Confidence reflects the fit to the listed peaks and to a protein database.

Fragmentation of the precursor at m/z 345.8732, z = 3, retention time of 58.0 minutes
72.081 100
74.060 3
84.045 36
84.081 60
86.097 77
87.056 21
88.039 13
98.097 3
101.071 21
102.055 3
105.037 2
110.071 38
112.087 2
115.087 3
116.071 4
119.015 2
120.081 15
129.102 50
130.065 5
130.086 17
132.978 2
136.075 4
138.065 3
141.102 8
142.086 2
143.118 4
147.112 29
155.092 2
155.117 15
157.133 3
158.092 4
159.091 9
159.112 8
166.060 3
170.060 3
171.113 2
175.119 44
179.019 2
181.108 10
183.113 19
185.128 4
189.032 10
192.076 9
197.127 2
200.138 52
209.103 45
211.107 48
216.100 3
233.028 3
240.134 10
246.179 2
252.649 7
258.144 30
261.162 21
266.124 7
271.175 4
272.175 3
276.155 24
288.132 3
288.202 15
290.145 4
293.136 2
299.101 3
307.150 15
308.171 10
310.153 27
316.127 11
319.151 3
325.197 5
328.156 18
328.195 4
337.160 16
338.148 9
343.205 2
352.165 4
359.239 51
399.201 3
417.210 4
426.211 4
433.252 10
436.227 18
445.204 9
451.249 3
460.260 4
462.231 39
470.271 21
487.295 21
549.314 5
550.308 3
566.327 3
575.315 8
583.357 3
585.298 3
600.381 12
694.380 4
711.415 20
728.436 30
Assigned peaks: 72.08 (Imm-V); 86.10 (Imm-L/I); 359.24 (y3); 175.12 (y1); 110.07 (Imm-H); 84.05 (Imm-Q-NH3); 728.44 (y6); 487.30 (y4); 101.07 (Imm-Q); 470.27 (y4-NH3); 711.42 (y6-NH3); 436.23 (b4); 337.16 (internal AHQ); 288.20 (y2); 600.38 (y5); 433.25 (y7²⁺); 308.17 (b3); 549.31 (b5); 158.09 (y1-NH3); 143.12 (a2); 271.18 (y2-NH3); 460.26 (y8-NH3²⁺); 583.36 (y5-NH3); 112.09 (Imm-R-NH3); 171.11 (b2)
Putative peptide: VAHQLQALR, probability 99%
Elemental formula: C45H78N16O12
Intensity explained: 42%
Bond coverage: 7 of 8
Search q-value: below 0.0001
Residues the ladder does not order: V1-A2

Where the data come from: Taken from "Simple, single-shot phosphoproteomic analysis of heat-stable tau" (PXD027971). The study covers Macaca mulatta and Rattus norvegicus. The sample: material: dorsolateral prefrontal cortex; time: 25.3 years of age; age group: aged; extract: heat-stable fraction, total lysate (unenriched). Proteolytic enzyme: trypsin. The spectra were recorded on Q Exactive.